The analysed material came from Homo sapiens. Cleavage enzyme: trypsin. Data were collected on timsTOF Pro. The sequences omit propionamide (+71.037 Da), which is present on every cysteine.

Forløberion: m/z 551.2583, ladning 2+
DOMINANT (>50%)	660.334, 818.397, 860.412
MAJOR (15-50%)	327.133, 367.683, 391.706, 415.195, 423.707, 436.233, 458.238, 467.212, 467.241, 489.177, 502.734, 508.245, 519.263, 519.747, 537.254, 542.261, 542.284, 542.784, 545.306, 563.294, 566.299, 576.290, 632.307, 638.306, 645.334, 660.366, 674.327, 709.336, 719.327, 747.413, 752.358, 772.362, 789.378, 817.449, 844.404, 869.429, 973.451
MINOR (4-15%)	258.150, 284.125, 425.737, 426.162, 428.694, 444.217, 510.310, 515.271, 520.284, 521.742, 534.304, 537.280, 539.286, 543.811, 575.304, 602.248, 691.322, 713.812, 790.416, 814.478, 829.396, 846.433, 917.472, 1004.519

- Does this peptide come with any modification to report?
  Yes, oxidation on M8.

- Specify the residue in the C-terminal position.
  Lysine [K].

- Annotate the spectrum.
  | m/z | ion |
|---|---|
| 391.706 | y(7)-64^2 |
| 415.195 | y(7)-17^2 |
| 423.707 | y(7)^2 |
| 467.212 | y(8)^2 |
| 502.734 | y(9)^2 |
| 519.263 | parent-64^2 |
| 537.254 | y(4) |
| 542.261 | parent-18^2 |
| 638.306 | y(5) |
| 691.322 | y(6)-18 |
| 709.336 | y(6) |
| 869.429 | y(8)-64 |

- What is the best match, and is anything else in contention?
  PASHATWM(ox)GK
P(correct): 0.90
Close rivals: PASHATW(ox)MGK, probability 0.10

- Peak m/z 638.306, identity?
  The annotation at m/z 638.306 is y(5), which stands for the last 5 residues (TWMGK), charge 1+.

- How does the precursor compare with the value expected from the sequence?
  Error in ppm: -4.8 (calculated m/z 551.2609).

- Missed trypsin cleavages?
  No site was missed.

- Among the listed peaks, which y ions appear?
  y4, y5, y6, y7, y8 and y9.